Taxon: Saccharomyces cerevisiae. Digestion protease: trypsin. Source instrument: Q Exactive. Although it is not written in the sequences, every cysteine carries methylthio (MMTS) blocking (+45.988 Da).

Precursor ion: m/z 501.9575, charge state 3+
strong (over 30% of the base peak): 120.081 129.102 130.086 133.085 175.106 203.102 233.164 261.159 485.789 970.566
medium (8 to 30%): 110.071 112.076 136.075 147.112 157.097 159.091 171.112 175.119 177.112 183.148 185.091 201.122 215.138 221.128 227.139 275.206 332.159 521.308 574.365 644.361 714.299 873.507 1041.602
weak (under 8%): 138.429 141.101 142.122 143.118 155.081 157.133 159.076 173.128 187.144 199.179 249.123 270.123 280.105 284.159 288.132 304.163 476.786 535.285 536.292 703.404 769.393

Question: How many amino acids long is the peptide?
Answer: Residue count: 13.

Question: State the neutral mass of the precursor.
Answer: The expression (m/z − 1.00728) × 3 evaluates to 1502.851 Da.

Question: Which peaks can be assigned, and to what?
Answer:
imm. F: 120.081
y1-H2O: 129.102
y1-NH3: 130.086
internal-GL-CO: 143.118
y1: 147.112
internal-PG: 155.081
imm. W: 159.091
internal-GL: 171.112
a2: 175.106
b2-H2O: 185.091
b2: 203.102
internal-TF-CO: 221.128
internal-FL-CO: 233.164
internal-TF: 249.123
internal-FL: 261.159
y2: 275.206
b3-H2O: 332.159
y8-H2O^2+: 476.786
y8^2+: 485.789
y9^2+: 521.308
y4: 574.365
y5: 703.404
y7: 873.507
y8: 970.566
y9: 1041.602

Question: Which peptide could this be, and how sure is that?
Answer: TTFLAPGLEWIKK
Match probability: 99%
Next best: n/a

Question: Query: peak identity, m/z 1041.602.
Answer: Assignment for m/z 1041.602: y9, i.e. the last 9 residues (APGLEWIKK), charge 1+.

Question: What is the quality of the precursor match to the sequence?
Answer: m/z calculated: 501.9572. Resulting error: +0.6 ppm.

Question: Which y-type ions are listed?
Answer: y1, y2, y4, y5, y7, y8 and y9.